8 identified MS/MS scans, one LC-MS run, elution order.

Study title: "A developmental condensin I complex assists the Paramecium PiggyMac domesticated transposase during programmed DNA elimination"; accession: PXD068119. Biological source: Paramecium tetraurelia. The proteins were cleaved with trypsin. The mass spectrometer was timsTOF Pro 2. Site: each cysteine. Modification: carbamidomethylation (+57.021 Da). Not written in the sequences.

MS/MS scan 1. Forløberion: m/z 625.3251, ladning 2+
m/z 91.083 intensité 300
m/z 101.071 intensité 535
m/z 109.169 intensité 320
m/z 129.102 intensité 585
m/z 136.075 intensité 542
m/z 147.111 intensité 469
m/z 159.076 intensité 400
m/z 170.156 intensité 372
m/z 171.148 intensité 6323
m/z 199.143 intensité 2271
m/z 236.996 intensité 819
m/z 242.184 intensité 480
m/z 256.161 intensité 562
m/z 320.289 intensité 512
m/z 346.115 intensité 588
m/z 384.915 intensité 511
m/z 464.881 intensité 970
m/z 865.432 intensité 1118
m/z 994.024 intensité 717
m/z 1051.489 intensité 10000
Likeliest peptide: VVGEYANQLEK (confidence 90%)
Elemental formula: C55H88N14O19; Explained intensity: 79%; Stretches of unproven order: Y5-E10
Interpreted peaks:
m/z 91.083 intensité 300 = ?
m/z 101.071 intensité 535 = immonium Q
m/z 109.169 intensité 320 = ?
m/z 129.102 intensité 585 = y1-18
m/z 136.075 intensité 542 = immonium Y
m/z 147.111 intensité 469 = y1
m/z 159.076 intensité 400 = ?
m/z 170.156 intensité 372 = ?
m/z 171.148 intensité 6323 = a2
m/z 199.143 intensité 2271 = b2
m/z 236.996 intensité 819 = ?
m/z 242.184 intensité 480 = ?
m/z 256.161 intensité 562 = b3
m/z 320.289 intensité 512 = ?
m/z 346.115 intensité 588 = ?
m/z 384.915 intensité 511 = ?
m/z 464.881 intensité 970 = ?
m/z 865.432 intensité 1118 = y7
m/z 994.024 intensité 717 = ?
m/z 1051.489 intensité 10000 = y9

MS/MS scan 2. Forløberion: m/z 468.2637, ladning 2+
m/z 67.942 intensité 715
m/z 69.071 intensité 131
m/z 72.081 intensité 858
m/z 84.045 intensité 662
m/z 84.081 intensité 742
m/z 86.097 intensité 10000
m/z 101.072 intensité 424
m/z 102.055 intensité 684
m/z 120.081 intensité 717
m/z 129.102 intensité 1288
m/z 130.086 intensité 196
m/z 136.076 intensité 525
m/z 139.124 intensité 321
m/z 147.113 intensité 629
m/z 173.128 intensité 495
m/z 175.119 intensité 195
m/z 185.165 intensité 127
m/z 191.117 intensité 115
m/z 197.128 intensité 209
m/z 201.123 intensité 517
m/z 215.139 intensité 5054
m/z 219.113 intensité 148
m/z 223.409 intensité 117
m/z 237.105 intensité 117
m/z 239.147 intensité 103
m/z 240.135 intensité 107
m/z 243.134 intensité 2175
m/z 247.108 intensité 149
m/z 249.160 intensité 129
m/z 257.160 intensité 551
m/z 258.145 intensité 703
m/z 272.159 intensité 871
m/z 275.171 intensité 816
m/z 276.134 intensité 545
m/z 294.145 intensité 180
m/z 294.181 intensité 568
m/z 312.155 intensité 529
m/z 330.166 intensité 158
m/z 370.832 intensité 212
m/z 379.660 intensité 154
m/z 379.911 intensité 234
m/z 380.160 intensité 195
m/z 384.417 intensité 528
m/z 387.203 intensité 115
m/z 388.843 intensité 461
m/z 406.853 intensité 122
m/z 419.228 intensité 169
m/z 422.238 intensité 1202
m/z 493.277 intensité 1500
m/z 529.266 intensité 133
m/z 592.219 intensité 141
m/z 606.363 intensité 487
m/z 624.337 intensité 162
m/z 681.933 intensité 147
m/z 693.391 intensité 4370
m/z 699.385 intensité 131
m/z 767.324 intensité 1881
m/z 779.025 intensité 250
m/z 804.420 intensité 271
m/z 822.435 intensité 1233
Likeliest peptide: LESLAFQK (confidence 99%)
Elemental formula: C43H70N10O13; Explained intensity: 80%; Stretches of unproven order: none
Interpreted peaks:
m/z 67.942 intensité 715 = ?
m/z 69.071 intensité 131 = ?
m/z 72.081 intensité 858 = ?
m/z 84.045 intensité 662 = immonium E-18
m/z 84.081 intensité 742 = immonium K-17
m/z 86.097 intensité 10000 = immonium L/I
m/z 101.072 intensité 424 = immonium Q
m/z 102.055 intensité 684 = immonium E
m/z 120.081 intensité 717 = immonium F
m/z 129.102 intensité 1288 = y1-18
m/z 130.086 intensité 196 = y1-17
m/z 136.076 intensité 525 = ?
m/z 139.124 intensité 321 = ?
m/z 147.113 intensité 629 = y1
m/z 173.128 intensité 495 = internal SL-28
m/z 175.119 intensité 195 = ?
m/z 185.165 intensité 127 = ?
m/z 191.117 intensité 115 = internal AF-28
m/z 197.128 intensité 209 = ?
m/z 201.123 intensité 517 = internal SL
m/z 215.139 intensité 5054 = a2
m/z 219.113 intensité 148 = internal AF
m/z 223.409 intensité 117 = ?
m/z 237.105 intensité 117 = ?
m/z 239.147 intensité 103 = ?
m/z 240.135 intensité 107 = ?
m/z 243.134 intensité 2175 = b2
m/z 247.108 intensité 149 = ?
m/z 249.160 intensité 129 = ?
m/z 257.160 intensité 551 = y2-18
m/z 258.145 intensité 703 = y2-17
m/z 272.159 intensité 871 = internal SLA
m/z 275.171 intensité 816 = y2
m/z 276.134 intensité 545 = internal FQ
m/z 294.145 intensité 180 = ?
m/z 294.181 intensité 568 = ?
m/z 312.155 intensité 529 = b3-18
m/z 330.166 intensité 158 = b3
m/z 370.832 intensité 212 = ?
m/z 379.660 intensité 154 = ?
m/z 379.911 intensité 234 = ?
m/z 380.160 intensité 195 = ?
m/z 384.417 intensité 528 = ?
m/z 387.203 intensité 115 = ?
m/z 388.843 intensité 461 = ?
m/z 406.853 intensité 122 = ?
m/z 419.228 intensité 169 = internal SLAF
m/z 422.238 intensité 1202 = y3
m/z 493.277 intensité 1500 = y4
m/z 529.266 intensité 133 = ?
m/z 592.219 intensité 141 = ?
m/z 606.363 intensité 487 = y5
m/z 624.337 intensité 162 = ?
m/z 681.933 intensité 147 = ?
m/z 693.391 intensité 4370 = y6
m/z 699.385 intensité 131 = ?
m/z 767.324 intensité 1881 = ?
m/z 779.025 intensité 250 = ?
m/z 804.420 intensité 271 = y7-18
m/z 822.435 intensité 1233 = y7

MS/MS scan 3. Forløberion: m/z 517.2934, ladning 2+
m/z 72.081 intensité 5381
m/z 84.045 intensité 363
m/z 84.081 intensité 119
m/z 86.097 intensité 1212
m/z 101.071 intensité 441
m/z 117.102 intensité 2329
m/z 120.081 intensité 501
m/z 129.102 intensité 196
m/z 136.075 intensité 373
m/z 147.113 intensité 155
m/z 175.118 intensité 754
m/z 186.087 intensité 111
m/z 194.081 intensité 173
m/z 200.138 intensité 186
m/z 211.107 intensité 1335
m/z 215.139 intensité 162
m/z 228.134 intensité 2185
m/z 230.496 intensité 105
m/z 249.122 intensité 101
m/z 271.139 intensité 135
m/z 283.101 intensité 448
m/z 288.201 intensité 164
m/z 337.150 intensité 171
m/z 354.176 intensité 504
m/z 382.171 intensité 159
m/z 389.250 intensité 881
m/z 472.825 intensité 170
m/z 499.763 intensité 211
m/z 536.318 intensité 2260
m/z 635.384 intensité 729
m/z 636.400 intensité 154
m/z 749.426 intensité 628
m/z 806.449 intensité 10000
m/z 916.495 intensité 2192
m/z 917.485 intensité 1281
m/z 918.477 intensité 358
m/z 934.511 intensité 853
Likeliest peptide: VQGNVFTIR (confidence 99%)
Elemental formula: C46H76N14O13; Explained intensity: 85%; Source protein: Chromosome undetermined scaffold_20, whole genome shotgun sequence (KdB2, Q3SD85); Residues: 215-223; Taxon: Paramecium tetraurelia; Stretches of unproven order: none
Interpreted peaks:
m/z 72.081 intensité 5381 = immonium V
m/z 84.045 intensité 363 = immonium Q-17
m/z 84.081 intensité 119 = ?
m/z 86.097 intensité 1212 = immonium L/I
m/z 101.071 intensité 441 = immonium Q
m/z 117.102 intensité 2329 = ?
m/z 120.081 intensité 501 = immonium F
m/z 129.102 intensité 196 = ?
m/z 136.075 intensité 373 = ?
m/z 147.113 intensité 155 = ?
m/z 175.118 intensité 754 = y1
m/z 186.087 intensité 111 = internal QG
m/z 194.081 intensité 173 = ?
m/z 200.138 intensité 186 = a2
m/z 211.107 intensité 1335 = b2-17
m/z 215.139 intensité 162 = internal TI
m/z 228.134 intensité 2185 = b2
m/z 230.496 intensité 105 = ?
m/z 249.122 intensité 101 = internal FT
m/z 271.139 intensité 135 = internal GNV
m/z 283.101 intensité 448 = ?
m/z 288.201 intensité 164 = y2
m/z 337.150 intensité 171 = ?
m/z 354.176 intensité 504 = ?
m/z 382.171 intensité 159 = b4-17
m/z 389.250 intensité 881 = y3
m/z 472.825 intensité 170 = ?
m/z 499.763 intensité 211 = ?
m/z 536.318 intensité 2260 = y4
m/z 635.384 intensité 729 = y5
m/z 636.400 intensité 154 = ?
m/z 749.426 intensité 628 = y6
m/z 806.449 intensité 10000 = y7
m/z 916.495 intensité 2192 = y8-18
m/z 917.485 intensité 1281 = y8-17
m/z 918.477 intensité 358 = ?
m/z 934.511 intensité 853 = y8

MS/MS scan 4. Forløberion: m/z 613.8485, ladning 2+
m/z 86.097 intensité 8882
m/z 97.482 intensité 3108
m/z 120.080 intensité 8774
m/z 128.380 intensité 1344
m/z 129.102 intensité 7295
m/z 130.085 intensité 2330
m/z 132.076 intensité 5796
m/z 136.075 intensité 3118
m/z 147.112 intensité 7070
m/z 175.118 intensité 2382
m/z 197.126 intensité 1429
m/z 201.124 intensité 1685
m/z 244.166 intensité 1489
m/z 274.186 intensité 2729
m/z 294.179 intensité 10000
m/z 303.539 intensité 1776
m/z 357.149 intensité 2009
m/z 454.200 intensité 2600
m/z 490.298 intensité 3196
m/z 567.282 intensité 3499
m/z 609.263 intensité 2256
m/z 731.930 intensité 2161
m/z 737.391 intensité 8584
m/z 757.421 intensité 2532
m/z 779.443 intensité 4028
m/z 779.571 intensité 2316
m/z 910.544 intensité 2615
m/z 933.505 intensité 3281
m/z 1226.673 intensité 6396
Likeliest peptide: AGSTHLGLPVFK (confidence 99%)
Elemental formula: C57H91N15O15; Explained intensity: 66%; Stretches of unproven order: A1-T4, G7-L8, P9-V10
Interpreted peaks:
m/z 86.097 intensité 8882 = immonium L/I
m/z 97.482 intensité 3108 = ?
m/z 120.080 intensité 8774 = immonium F
m/z 128.380 intensité 1344 = ?
m/z 129.102 intensité 7295 = y1-18
m/z 130.085 intensité 2330 = y1-17
m/z 132.076 intensité 5796 = ?
m/z 136.075 intensité 3118 = ?
m/z 147.112 intensité 7070 = y1
m/z 175.118 intensité 2382 = ?
m/z 197.126 intensité 1429 = internal PV
m/z 201.124 intensité 1685 = ?
m/z 244.166 intensité 1489 = ?
m/z 274.186 intensité 2729 = ?
m/z 294.179 intensité 10000 = y2
m/z 303.539 intensité 1776 = ?
m/z 357.149 intensité 2009 = ?
m/z 454.200 intensité 2600 = b5
m/z 490.298 intensité 3196 = y4
m/z 567.282 intensité 3499 = b6
m/z 609.263 intensité 2256 = ?
m/z 731.930 intensité 2161 = ?
m/z 737.391 intensité 8584 = b8
m/z 757.421 intensité 2532 = ?
m/z 779.443 intensité 4028 = ?
m/z 779.571 intensité 2316 = ?
m/z 910.544 intensité 2615 = y8
m/z 933.505 intensité 3281 = b10
m/z 1226.673 intensité 6396 = precursor

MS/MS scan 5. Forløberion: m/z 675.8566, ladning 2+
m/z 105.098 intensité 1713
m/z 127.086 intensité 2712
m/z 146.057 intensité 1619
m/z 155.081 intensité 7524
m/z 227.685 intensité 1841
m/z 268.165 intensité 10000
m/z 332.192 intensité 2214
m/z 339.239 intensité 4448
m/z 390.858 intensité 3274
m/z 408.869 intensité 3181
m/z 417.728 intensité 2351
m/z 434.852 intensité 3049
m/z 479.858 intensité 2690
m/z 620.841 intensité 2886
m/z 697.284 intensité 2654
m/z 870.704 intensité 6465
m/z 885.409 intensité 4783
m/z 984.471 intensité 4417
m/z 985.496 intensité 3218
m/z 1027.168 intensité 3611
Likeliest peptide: GPLVVYFNENAK (confidence 90%)
Elemental formula: C63H95N15O18; Explained intensity: 42%; Source protein: Large ribosomal subunit protein uL4 (GSPATT00023827001, Q3SEA6); Residues: 207-218; Taxon: Paramecium tetraurelia; Stretches of unproven order: G1-P2, Y6-E9, N10-K12
Interpreted peaks:
m/z 105.098 intensité 1713 = ?
m/z 127.086 intensité 2712 = a2
m/z 146.057 intensité 1619 = ?
m/z 155.081 intensité 7524 = b2
m/z 227.685 intensité 1841 = ?
m/z 268.165 intensité 10000 = b3
m/z 332.192 intensité 2214 = y3
m/z 339.239 intensité 4448 = ?
m/z 390.858 intensité 3274 = ?
m/z 408.869 intensité 3181 = ?
m/z 417.728 intensité 2351 = ?
m/z 434.852 intensité 3049 = ?
m/z 479.858 intensité 2690 = ?
m/z 620.841 intensité 2886 = ?
m/z 697.284 intensité 2654 = ?
m/z 870.704 intensité 6465 = ?
m/z 885.409 intensité 4783 = y7
m/z 984.471 intensité 4417 = y8
m/z 985.496 intensité 3218 = ?
m/z 1027.168 intensité 3611 = ?

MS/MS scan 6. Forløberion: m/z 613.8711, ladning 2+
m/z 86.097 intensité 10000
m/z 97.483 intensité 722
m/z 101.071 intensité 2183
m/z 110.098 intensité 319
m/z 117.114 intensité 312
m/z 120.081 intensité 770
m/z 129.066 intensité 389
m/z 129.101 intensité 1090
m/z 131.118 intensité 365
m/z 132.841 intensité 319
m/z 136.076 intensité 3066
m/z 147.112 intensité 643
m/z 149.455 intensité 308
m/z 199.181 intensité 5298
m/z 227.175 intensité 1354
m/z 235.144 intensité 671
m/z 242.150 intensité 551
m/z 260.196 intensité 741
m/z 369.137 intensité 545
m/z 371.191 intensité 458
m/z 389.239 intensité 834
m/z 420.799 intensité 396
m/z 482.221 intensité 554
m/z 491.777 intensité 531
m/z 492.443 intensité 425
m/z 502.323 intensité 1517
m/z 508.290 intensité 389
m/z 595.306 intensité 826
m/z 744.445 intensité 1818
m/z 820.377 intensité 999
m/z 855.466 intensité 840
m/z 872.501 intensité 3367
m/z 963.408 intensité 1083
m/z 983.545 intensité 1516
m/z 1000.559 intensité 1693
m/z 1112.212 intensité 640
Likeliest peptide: LLQQEIIELK (confidence 99%)
Elemental formula: C56H99N13O17; Explained intensity: 74%; Stretches of unproven order: E5-I6
Interpreted peaks:
m/z 86.097 intensité 10000 = immonium L/I
m/z 97.483 intensité 722 = ?
m/z 101.071 intensité 2183 = immonium Q
m/z 110.098 intensité 319 = ?
m/z 117.114 intensité 312 = ?
m/z 120.081 intensité 770 = ?
m/z 129.066 intensité 389 = ?
m/z 129.101 intensité 1090 = y1-18
m/z 131.118 intensité 365 = ?
m/z 132.841 intensité 319 = ?
m/z 136.076 intensité 3066 = ?
m/z 147.112 intensité 643 = y1
m/z 149.455 intensité 308 = ?
m/z 199.181 intensité 5298 = a2
m/z 227.175 intensité 1354 = b2
m/z 235.144 intensité 671 = ?
m/z 242.150 intensité 551 = internal LQ
m/z 260.196 intensité 741 = y2
m/z 369.137 intensité 545 = ?
m/z 371.191 intensité 458 = internal QEI
m/z 389.239 intensité 834 = y3
m/z 420.799 intensité 396 = ?
m/z 482.221 intensité 554 = ?
m/z 491.777 intensité 531 = y8-18^2+
m/z 492.443 intensité 425 = ?
m/z 502.323 intensité 1517 = y4
m/z 508.290 intensité 389 = ?
m/z 595.306 intensité 826 = b5-17
m/z 744.445 intensité 1818 = y6
m/z 820.377 intensité 999 = ?
m/z 855.466 intensité 840 = y7-17
m/z 872.501 intensité 3367 = y7
m/z 963.408 intensité 1083 = ?
m/z 983.545 intensité 1516 = y8-17
m/z 1000.559 intensité 1693 = y8
m/z 1112.212 intensité 640 = ?

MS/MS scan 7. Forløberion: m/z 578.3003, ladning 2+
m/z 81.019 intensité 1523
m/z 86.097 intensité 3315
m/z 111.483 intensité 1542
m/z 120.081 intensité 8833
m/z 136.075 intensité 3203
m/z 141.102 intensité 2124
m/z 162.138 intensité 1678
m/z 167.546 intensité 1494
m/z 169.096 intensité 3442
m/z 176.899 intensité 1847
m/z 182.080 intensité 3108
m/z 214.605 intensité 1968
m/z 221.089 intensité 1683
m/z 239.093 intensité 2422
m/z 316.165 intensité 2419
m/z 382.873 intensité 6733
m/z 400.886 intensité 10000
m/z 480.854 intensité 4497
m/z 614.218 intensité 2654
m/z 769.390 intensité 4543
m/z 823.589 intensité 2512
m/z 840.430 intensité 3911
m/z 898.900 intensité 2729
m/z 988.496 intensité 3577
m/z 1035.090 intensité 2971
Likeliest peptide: APFAFVSFNR (confidence 90%)
Elemental formula: C56H78N14O13; Explained intensity: 30%; Stretches of unproven order: A1-P2, F5-R10
Interpreted peaks:
m/z 81.019 intensité 1523 = ?
m/z 86.097 intensité 3315 = ?
m/z 111.483 intensité 1542 = ?
m/z 120.081 intensité 8833 = immonium F
m/z 136.075 intensité 3203 = ?
m/z 141.102 intensité 2124 = a2
m/z 162.138 intensité 1678 = ?
m/z 167.546 intensité 1494 = ?
m/z 169.096 intensité 3442 = b2
m/z 176.899 intensité 1847 = ?
m/z 182.080 intensité 3108 = ?
m/z 214.605 intensité 1968 = ?
m/z 221.089 intensité 1683 = ?
m/z 239.093 intensité 2422 = ?
m/z 316.165 intensité 2419 = b3
m/z 382.873 intensité 6733 = ?
m/z 400.886 intensité 10000 = ?
m/z 480.854 intensité 4497 = ?
m/z 614.218 intensité 2654 = ?
m/z 769.390 intensité 4543 = y6
m/z 823.589 intensité 2512 = ?
m/z 840.430 intensité 3911 = y7
m/z 898.900 intensité 2729 = ?
m/z 988.496 intensité 3577 = ?
m/z 1035.090 intensité 2971 = ?

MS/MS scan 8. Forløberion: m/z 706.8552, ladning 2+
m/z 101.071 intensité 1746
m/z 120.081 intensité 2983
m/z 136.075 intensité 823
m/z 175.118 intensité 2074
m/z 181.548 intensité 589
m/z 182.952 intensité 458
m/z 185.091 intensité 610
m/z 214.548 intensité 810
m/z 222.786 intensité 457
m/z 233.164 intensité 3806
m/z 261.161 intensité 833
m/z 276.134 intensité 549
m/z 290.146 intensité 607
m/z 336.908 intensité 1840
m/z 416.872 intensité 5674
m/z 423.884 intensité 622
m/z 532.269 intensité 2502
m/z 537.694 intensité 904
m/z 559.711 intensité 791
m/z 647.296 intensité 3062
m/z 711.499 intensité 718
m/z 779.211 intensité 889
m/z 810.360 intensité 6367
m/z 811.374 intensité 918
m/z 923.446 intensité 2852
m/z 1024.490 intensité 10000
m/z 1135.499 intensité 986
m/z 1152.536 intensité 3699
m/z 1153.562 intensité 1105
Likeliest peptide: IFQTLYDLEDR (confidence 99%)
Elemental formula: C64H97N15O21; Explained intensity: 71%; Stretches of unproven order: I1-F2, L8-E9
Interpreted peaks:
m/z 101.071 intensité 1746 = immonium Q
m/z 120.081 intensité 2983 = immonium F
m/z 136.075 intensité 823 = immonium Y
m/z 175.118 intensité 2074 = y1
m/z 181.548 intensité 589 = ?
m/z 182.952 intensité 458 = ?
m/z 185.091 intensité 610 = ?
m/z 214.548 intensité 810 = ?
m/z 222.786 intensité 457 = ?
m/z 233.164 intensité 3806 = a2
m/z 261.161 intensité 833 = b2
m/z 276.134 intensité 549 = internal FQ
m/z 290.146 intensité 607 = y2
m/z 336.908 intensité 1840 = ?
m/z 416.872 intensité 5674 = ?
m/z 423.884 intensité 622 = ?
m/z 532.269 intensité 2502 = y4
m/z 537.694 intensité 904 = ?
m/z 559.711 intensité 791 = ?
m/z 647.296 intensité 3062 = y5
m/z 711.499 intensité 718 = ?
m/z 779.211 intensité 889 = ?
m/z 810.360 intensité 6367 = y6
m/z 811.374 intensité 918 = ?
m/z 923.446 intensité 2852 = y7
m/z 1024.490 intensité 10000 = y8
m/z 1135.499 intensité 986 = ?
m/z 1152.536 intensité 3699 = y9
m/z 1153.562 intensité 1105 = ?